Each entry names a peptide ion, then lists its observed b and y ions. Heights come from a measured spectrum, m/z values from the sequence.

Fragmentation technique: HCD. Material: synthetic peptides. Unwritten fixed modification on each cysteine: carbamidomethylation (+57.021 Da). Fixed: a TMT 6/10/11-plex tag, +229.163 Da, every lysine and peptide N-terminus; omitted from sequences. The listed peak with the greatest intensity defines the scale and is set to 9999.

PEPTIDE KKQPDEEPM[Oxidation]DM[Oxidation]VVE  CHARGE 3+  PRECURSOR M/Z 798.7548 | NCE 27
mz 148.060 intensity 2381 (y1) / mz 247.129 intensity 9046 (y2)
mz 346.197 intensity 476 (y3) / mz 493.233 intensity 476 (y4)
mz 536.876 intensity 1429 (b3(2+)) / mz 642.916 intensity 6191 (b5(2+))
mz 771.958 intensity 9999 (b7(2+)) / mz 852.348 intensity 953 (y7)
mz 894.002 intensity 2857 (b9(2+)) / mz 951.516 intensity 3334 (b10(2+))
mz 1025.034 intensity 5238 (b11(2+)) / mz 1074.568 intensity 7145 (b12(2+))
mz 1124.102 intensity 476 (b13(2+))

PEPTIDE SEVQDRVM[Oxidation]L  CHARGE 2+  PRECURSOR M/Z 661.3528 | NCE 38
mz 132.102 intensity 600 (y1) / mz 279.137 intensity 2099 (y2)
mz 317.202 intensity 2800 (b1) / mz 378.206 intensity 400 (y3)
mz 446.245 intensity 6201 (b2) / mz 472.754 intensity 9999 (b6(2+))
mz 522.288 intensity 1999 (b7(2+)) / mz 534.307 intensity 2700 (y4)
mz 545.313 intensity 6699 (b3) / mz 595.805 intensity 2700 (b8(2+))
mz 649.334 intensity 200 (y5) / mz 673.372 intensity 5497 (b4)
mz 777.392 intensity 400 (y6) / mz 788.399 intensity 8500 (b5)
mz 876.461 intensity 800 (y7) / mz 944.500 intensity 200 (b6)
mz 1005.503 intensity 500 (y8)

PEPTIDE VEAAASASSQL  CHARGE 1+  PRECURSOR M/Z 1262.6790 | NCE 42
mz 329.239 intensity 4399 (b1) / mz 458.281 intensity 9999 (b2)
mz 529.318 intensity 6801 (b3) / mz 600.355 intensity 5400 (b4)
mz 671.393 intensity 3100 (b5) / mz 758.425 intensity 1500 (b6)
mz 829.462 intensity 300 (b7) / mz 916.494 intensity 200 (b8)

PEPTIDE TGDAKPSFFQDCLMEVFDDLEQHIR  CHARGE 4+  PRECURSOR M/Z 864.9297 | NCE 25
mz 175.119 intensity 2500 (y1) / mz 288.203 intensity 1250 (y2)
mz 425.262 intensity 1250 (y3) / mz 455.741 intensity 1250 (y7(2+))
mz 466.284 intensity 8749 (b5(2+)) / mz 503.266 intensity 2500 (b3)
mz 553.320 intensity 2500 (y4) / mz 586.788 intensity 2500 (y9(2+))
mz 631.861 intensity 3750 (b8(2+)) / mz 636.323 intensity 1250 (y10(2+))
mz 682.363 intensity 2500 (y5) / mz 705.395 intensity 2500 (b9(2+))
mz 769.424 intensity 2500 (b10(2+)) / mz 795.447 intensity 1250 (y6)
mz 826.938 intensity 3750 (b11(2+)) / mz 906.953 intensity 6249 (b12(2+))
mz 910.474 intensity 2500 (y7) / mz 963.495 intensity 9999 (b13(2+))
mz 1025.501 intensity 5000 (y8) / mz 1029.016 intensity 2500 (b14(2+))
mz 1093.537 intensity 6249 (b15(2+)) / mz 1143.071 intensity 2500 (b16(2+))
mz 1172.569 intensity 8749 (y9) / mz 1271.638 intensity 2500 (y10)
mz 1400.680 intensity 2500 (y11)

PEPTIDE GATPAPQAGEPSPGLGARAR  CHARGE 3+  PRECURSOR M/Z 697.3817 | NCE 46
mz 175.119 intensity 1200 (y1) / mz 246.156 intensity 600 (y2)
mz 287.192 intensity 1000 (b1) / mz 350.714 intensity 100 (y7(2+))
mz 358.229 intensity 2800 (b2) / mz 399.241 intensity 2099 (y8(2+))
mz 402.257 intensity 100 (y3) / mz 442.757 intensity 600 (y9(2+))
mz 459.276 intensity 8100 (b3) / mz 491.283 intensity 900 (y10(2+))
mz 530.316 intensity 400 (y5) / mz 556.329 intensity 400 (b4)
mz 619.834 intensity 100 (y13(2+)) / mz 627.366 intensity 9999 (b5)
mz 643.400 intensity 100 (y6) / mz 700.421 intensity 300 (y7)
mz 732.389 intensity 300 (y15(2+)) / mz 797.474 intensity 700 (y8)
mz 816.434 intensity 100 (y17(2+)) / mz 852.478 intensity 400 (b7)
mz 884.506 intensity 300 (y9) / mz 923.515 intensity 200 (b8)
mz 980.536 intensity 100 (b9) / mz 981.559 intensity 800 (y10)
mz 1109.579 intensity 100 (b10) / mz 1167.623 intensity 100 (y12)

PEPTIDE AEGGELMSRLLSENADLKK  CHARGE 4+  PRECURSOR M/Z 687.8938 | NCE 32
mz 301.207 intensity 400 (b1) / mz 367.270 intensity 300 (y2(2+))
mz 376.276 intensity 1300 (y1) / mz 423.812 intensity 9999 (y3(2+))
mz 430.250 intensity 600 (b2) / mz 481.326 intensity 500 (y4(2+))
mz 516.845 intensity 500 (y5(2+)) / mz 544.293 intensity 200 (b4)
mz 573.866 intensity 1000 (y6(2+)) / mz 580.800 intensity 700 (b9(2+))
mz 611.372 intensity 100 (y12(3+)) / mz 637.342 intensity 100 (b10(2+))
mz 638.387 intensity 400 (y7(2+)) / mz 673.335 intensity 1999 (b5)
mz 681.903 intensity 1500 (y8(2+)) / mz 692.747 intensity 1600 (y14(3+))
mz 693.884 intensity 100 (b11(2+)) / mz 733.534 intensity 200 (y2)
mz 737.400 intensity 200 (b12(2+)) / mz 738.445 intensity 900 (y9(2+))
mz 773.775 intensity 600 (y17(3+)) / mz 786.419 intensity 900 (b6)
mz 791.766 intensity 300 (b18(3+)) / mz 794.987 intensity 1100 (y10(2+))
mz 801.922 intensity 500 (b13(2+)) / mz 816.789 intensity 300 (y18(3+))
mz 894.462 intensity 400 (b15(2+)) / mz 917.460 intensity 400 (b7)
mz 951.975 intensity 4099 (b16(2+)) / mz 1008.517 intensity 200 (b17(2+))

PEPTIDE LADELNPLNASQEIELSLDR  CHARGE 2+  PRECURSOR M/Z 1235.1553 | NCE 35
mz 175.119 intensity 4062 (y1) / mz 290.146 intensity 625 (y2)
mz 343.254 intensity 3750 (b1) / mz 403.230 intensity 312 (y3)
mz 414.291 intensity 2187 (b2) / mz 490.262 intensity 1250 (y4)
mz 529.318 intensity 9374 (b3) / mz 603.346 intensity 2500 (y5)
mz 658.361 intensity 6249 (b4) / mz 732.389 intensity 1250 (y6)
mz 771.445 intensity 4375 (b5) / mz 845.473 intensity 1562 (y7)
mz 885.488 intensity 9999 (b6) / mz 974.515 intensity 625 (y8)
mz 982.541 intensity 937 (b7) / mz 1095.625 intensity 1562 (b8)
mz 1102.574 intensity 625 (y9) / mz 1189.606 intensity 1875 (y10)
mz 1209.668 intensity 1250 (b9) / mz 1260.643 intensity 1875 (y11)
mz 1280.705 intensity 1250 (b10) / mz 1367.737 intensity 312 (b11)
mz 1374.686 intensity 1875 (y12) / mz 1487.770 intensity 625 (y13)
mz 1584.823 intensity 5624 (y14) / mz 1624.838 intensity 625 (b13)
mz 1698.866 intensity 1875 (y15) / mz 1811.950 intensity 625 (y16)
mz 1866.965 intensity 312 (b15) / mz 1940.992 intensity 937 (y17)